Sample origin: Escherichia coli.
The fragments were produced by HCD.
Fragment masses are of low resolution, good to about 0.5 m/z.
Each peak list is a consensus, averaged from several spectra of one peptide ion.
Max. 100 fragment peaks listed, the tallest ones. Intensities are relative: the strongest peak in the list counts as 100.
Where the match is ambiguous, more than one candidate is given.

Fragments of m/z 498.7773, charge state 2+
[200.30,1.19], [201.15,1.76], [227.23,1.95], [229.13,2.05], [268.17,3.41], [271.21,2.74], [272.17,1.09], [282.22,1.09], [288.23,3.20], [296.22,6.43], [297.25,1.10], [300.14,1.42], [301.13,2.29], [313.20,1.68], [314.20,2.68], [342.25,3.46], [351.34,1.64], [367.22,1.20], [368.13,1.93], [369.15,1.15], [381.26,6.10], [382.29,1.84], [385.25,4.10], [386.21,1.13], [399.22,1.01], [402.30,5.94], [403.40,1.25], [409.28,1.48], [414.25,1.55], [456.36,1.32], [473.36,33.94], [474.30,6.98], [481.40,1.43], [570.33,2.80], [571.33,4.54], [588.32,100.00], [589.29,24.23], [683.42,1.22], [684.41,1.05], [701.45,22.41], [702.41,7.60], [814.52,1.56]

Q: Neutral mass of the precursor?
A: A neutral mass of 995.540 Da follows from (m/z − 1.00728) × 2.

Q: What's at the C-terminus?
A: R (arginine).

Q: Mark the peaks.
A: a3 = 268.17, y2-NH3 = 271.21, y2 = 288.23, b3 = 296.22, y6-H2O^2 = 342.25, a4 = 381.26, y3-NH3 = 385.25, y3-NH3 M+1 = 386.21, y3 = 402.30, y3 M+1 = 403.40, y4 = 473.36, y4 M+1 = 474.30, y5-H2O = 570.33, y5-NH3 = 571.33, y5 = 588.32, y5 M+1 = 589.29, y6 = 701.45, y6 M+1 = 702.41

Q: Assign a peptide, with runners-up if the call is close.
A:
* Q[Gln->pyro-Glu]ALIDANLR - confident

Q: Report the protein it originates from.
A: Phosphoribosylformylglycinamidine synthase (purL, P15254), residues 169 to 177.

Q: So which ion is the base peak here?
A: That's y5 at m/z 588.32, in other words the last 5 residues (DANLR), charge 1+.

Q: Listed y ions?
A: y2, y3, y4, y5 and y6.